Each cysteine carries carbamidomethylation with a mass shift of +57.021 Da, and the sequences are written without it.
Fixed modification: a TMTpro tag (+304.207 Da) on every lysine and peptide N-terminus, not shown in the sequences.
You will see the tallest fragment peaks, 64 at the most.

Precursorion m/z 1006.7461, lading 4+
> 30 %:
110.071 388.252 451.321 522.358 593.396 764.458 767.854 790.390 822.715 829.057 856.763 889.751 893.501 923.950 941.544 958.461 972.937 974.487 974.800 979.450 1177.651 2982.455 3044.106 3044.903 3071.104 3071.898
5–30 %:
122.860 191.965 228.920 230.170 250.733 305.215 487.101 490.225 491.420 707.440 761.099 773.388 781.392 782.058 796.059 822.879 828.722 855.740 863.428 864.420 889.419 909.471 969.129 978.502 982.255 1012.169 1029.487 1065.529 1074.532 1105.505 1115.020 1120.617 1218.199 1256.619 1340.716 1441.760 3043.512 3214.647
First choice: YSGHDDLIRS[+79.9663]DVSDISTHTVTYGNIEGNAAK
ID confidence: fairly high
Modifications: phosphorylation on S10 | Precursor error: +1.1 ppm | Intensity explained: 44% | Measured neutral mass: 4022.955 Da | Order not shown by the fragments: Y1-D5, L7-D14, S16-T19, N24-I25
Assignments: 451.321 [y1], 522.358 [y2], 593.396 [y3], 707.440 [y4], 764.458 [y5], 893.501 [y6], 1120.617 [y8], 1177.651 [y9], 1340.716 [y10], 1441.760 [y11], 864.420 [b5], 979.450 [b6], 490.225 [b6(2+)], 972.937 [b14(2+)], 1029.487 [b15(2+)], 828.722 [b19(3+)], 1074.532 [b7-H2O], 773.388 [b11-H3PO4(2+)], 923.950 [b14-H3PO4(2+)], 1115.020 [b17-NH3(2+)], 982.255 [parent-H3PO4(4+)], 110.071 [imm(H)], 305.215 [intact tag], 829.057 [b19(3+) isotope]

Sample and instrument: Sample: Mus musculus. Experimental condition: material: whole brain; time: postnatal day 21; extract: phosphopeptide immunoaffinity enrichment. Proteins were cut into peptides with trypsin. Fragmentation was carried out by HCD, with Orbitrap Fusion as the instrument.